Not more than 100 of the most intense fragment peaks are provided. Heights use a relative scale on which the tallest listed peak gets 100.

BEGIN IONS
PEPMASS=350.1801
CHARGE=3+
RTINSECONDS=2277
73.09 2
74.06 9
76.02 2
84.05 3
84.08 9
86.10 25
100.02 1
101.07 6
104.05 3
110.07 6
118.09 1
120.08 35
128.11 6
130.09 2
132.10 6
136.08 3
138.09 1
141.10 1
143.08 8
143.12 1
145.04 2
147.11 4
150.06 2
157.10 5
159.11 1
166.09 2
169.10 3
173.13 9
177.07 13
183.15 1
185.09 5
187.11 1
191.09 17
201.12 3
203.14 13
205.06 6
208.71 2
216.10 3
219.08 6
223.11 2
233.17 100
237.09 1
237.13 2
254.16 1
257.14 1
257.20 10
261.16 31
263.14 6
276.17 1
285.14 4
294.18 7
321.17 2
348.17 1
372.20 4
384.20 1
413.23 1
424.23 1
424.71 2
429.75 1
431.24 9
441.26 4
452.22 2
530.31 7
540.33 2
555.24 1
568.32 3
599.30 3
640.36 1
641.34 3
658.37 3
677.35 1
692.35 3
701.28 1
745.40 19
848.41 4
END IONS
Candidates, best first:
- VTCSQVHFK	0.99
Error: +1.3 ppm | Explained intensity: 31% | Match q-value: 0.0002 | Protein match: Protein zwilch homolog (ZWILCH, Q9H900) | Residues: 583-591 | Neutral mass: 1047.518 Da
Ions assigned: [(120.08, "Imm-F"), (745.40, "y6"), (74.06, "y1++"), (431.24, "y3"), (84.08, "Imm-K-NH3"), (173.13, "a2"), (530.31, "y4"), (294.18, "y2"), (110.07, "Imm-H"), (101.07, "Imm-Q"), (848.41, "y7"), (147.11, "y1"), (201.12, "b2"), (658.37, "y5"), (84.05, "Imm-Q-NH3"), (641.34, "y5-NH3"), (452.22, "SQVH internal"), (130.09, "y1-NH3"), (321.17, "y5-NH3++"), (424.71, "y7++"), (276.17, "y2-H2O"), (384.20, "VHF internal"), (413.23, "y3-H2O")]

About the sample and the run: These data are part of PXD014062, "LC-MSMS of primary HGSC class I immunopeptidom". The sample material stems from Homo sapiens. The sample: material: ovarian tumor tissue; clinical group: high-grade serous ovarian carcinoma; extract: MHC class I immunoprecipitated peptides (W6/32). Take into account that no protease digestion was applied to these peptides. Spectra from Q Exactive HF.